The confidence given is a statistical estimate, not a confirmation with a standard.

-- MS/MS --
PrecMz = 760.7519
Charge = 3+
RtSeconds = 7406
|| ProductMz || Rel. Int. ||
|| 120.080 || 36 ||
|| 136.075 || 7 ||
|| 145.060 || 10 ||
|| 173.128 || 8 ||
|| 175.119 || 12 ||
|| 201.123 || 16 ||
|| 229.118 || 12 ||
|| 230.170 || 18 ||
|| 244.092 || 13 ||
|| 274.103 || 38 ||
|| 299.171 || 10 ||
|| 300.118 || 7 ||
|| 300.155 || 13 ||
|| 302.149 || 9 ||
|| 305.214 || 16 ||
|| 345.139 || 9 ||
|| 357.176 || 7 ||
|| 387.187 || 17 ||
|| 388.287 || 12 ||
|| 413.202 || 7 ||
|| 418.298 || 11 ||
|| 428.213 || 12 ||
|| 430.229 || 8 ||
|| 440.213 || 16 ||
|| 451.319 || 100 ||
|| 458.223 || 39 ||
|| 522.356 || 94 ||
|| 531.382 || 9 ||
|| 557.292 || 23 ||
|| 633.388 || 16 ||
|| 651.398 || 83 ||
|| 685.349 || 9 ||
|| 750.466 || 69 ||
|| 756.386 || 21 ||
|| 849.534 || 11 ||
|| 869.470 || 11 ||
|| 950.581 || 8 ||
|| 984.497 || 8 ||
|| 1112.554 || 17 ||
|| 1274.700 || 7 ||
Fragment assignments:
451.319 y1
522.356 y2
651.398 y3
750.466 y4
849.534 y5
950.581 y6
145.060 b2
274.103 b3
387.187 b4
458.223 b5
557.292 b6
685.349 b7
756.386 b8
869.470 b9
984.497 b10
1112.554 b11
633.388 y3-18
440.213 b5-18
430.229 a5
173.128 internal TV-28
201.123 internal TV
229.118 internal LD
244.092 internal DQ
299.171 internal AVQ
300.155 internal GEL
357.176 internal LDQ
428.213 internal QALD
120.080 immonium F
305.214 whole tag
Suggested sequence: SGELAVQALDQFATVVEAK(+304.21), 99%
Modified residues: a TMTpro tag on K19
Elemental formula: C95[13C]7H167N23[15N]2O33
Bond coverage: 16 of 18
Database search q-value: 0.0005
Taxon: Mus musculus

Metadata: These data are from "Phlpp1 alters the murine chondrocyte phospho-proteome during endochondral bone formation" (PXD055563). Organism of origin: Mus musculus. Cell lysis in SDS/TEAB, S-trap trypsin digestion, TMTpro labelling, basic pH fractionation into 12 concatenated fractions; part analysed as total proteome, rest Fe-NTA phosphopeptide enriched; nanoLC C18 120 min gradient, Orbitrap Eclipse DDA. The sample: material: chondrocytes; extract: total protein (unenriched); fraction: 11. The sample was digested using trypsin.